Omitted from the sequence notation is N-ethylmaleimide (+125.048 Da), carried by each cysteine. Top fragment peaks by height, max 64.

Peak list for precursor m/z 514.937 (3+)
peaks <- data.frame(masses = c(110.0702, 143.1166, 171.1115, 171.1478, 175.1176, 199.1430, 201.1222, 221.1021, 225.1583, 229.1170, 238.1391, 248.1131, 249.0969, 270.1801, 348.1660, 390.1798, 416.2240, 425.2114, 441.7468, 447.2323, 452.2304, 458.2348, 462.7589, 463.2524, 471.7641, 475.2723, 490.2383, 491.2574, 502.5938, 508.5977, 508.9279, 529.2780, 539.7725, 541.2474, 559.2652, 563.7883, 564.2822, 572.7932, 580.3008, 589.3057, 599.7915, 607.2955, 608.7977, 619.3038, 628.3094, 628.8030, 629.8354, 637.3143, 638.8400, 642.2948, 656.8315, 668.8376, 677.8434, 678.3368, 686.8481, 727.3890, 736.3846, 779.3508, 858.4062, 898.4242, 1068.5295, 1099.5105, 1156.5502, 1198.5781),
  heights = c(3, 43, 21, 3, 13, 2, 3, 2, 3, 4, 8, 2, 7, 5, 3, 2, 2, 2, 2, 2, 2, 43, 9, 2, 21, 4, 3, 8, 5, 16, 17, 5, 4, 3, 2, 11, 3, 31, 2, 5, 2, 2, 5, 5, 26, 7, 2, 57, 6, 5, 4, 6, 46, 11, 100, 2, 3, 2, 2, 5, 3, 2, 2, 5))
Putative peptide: AVVESDVRPDGSRR
Confidence: 99%
PTMs: none | Elemental formula: C62H107N23O23 | Intensity explained: 80% | Bonds covered: 8 of 13 | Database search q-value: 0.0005 | Observed mass: 1541.789 Da
Annotation:
* 143.1166 = a2
* 171.1115 = b2
* 171.1478 = int. VV-CO
* 175.1176 = y1
* 199.1430 = int. VV
* 201.1222 = int. VE-CO
* 229.1170 = int. VE
* 238.1391 = y4++
* 270.1801 = b3
* 425.2114 = y11+++
* 458.2348 = y12+++
* 462.7589 = y8-H2O++
* 463.2524 = y8-NH3++
* 471.7641 = y8++
* 475.2723 = y4
* 491.2574 = y13+++
* 508.9279 = precursor-H2O+++
* 529.2780 = y9++
* 563.7883 = y10-H2O++
* 564.2822 = y10-NH3++
* 572.7932 = y10++
* 628.3094 = y11-H2O++
* 628.8030 = y11-NH3++
* 637.3143 = y11++
* 677.8434 = y12-H2O++
* 678.3368 = y12-NH3++
* 686.8481 = y12++
* 736.3846 = y13++
* 1068.5295 = b10

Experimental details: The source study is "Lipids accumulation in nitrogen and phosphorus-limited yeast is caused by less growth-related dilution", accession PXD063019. The study covers Yarrowia lipolytica and Rhodotorula toruloides. Sample details: strain: IFO0880; material: cells; method: label-free data-dependent acquisition, Orbitrap Fusion Lumos. Digestion was done with trypsin. These are HCD spectra.